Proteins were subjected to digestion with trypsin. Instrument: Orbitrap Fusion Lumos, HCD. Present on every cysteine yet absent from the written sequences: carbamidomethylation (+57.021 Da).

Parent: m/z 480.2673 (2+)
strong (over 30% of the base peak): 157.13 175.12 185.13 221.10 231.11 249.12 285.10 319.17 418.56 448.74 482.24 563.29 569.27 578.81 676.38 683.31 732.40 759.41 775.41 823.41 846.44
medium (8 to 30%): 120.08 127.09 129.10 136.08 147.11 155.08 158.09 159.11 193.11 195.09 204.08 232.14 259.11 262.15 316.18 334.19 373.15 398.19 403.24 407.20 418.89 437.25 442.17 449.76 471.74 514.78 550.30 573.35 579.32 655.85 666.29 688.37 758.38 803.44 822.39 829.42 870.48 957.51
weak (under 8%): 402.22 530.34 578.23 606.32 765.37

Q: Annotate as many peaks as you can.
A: 175.12 y(1) | 232.14 y(2) | 403.24 y(3) | 573.35 y(5) | 688.37 y(6) | 775.41 y(7) | 846.44 y(8) | 185.13 b(2) | 158.09 y(1)-NH3 | 758.38 y(7)-NH3 | 829.42 y(8)-NH3 | 157.13 a(2)

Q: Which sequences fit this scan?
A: IASDGLK[Carbamyl]GR
Conf.: high, 90%
Also possible: none found

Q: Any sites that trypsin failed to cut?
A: None.

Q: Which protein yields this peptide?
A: Small ribosomal subunit protein eS1 (Rps3a, P97351), residues 57 to 65 (shared; other genes: 1).

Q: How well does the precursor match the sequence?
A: m/z (calc) = 480.2671; error = +0.5 ppm.

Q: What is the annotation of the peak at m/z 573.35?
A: Assignment for m/z 573.35: y(5), i.e. the last 5 residues (GLKGR), charge 1+.